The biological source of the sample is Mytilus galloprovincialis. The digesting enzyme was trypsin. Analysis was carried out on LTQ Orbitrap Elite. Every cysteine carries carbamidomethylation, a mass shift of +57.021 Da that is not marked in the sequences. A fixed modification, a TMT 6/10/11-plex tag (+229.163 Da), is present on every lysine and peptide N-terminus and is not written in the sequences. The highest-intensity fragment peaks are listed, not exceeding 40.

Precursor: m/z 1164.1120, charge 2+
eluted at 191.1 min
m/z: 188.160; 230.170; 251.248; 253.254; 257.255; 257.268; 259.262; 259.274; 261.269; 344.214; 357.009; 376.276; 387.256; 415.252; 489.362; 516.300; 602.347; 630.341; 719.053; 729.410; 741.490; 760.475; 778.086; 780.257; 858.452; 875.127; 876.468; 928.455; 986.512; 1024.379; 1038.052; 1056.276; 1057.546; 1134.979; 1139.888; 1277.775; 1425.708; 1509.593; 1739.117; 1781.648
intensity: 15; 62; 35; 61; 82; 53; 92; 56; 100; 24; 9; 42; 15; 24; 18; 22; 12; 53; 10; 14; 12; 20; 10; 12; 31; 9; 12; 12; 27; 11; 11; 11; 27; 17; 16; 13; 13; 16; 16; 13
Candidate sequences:
1) NATNVEQAFMTMAAEIK	99%
Theoretical neutral mass: 2326.2067 Da; Precursor mass error: +1.2 ppm; Bond coverage: 11 of 16; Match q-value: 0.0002; Protein: Ras-related protein Rab-1A (MGAL_10B072540, A0A8B6HND2); Position in protein: 147-163; Organism: Mytilus galloprovincialis; Observed mass: 2326.209 Da; Order taken from the database: F9-M12, A13-E15
Interpreted peaks: 230.170: tag ion, 630.341: b4, 376.276: y1, 858.452: b6, 986.512: b7, 1057.546: b8, 415.252: b2, 344.214: b1, 516.300: b3, 760.475: y5, 489.362: y2, 387.256: a2, 729.410: b5, 602.347: a4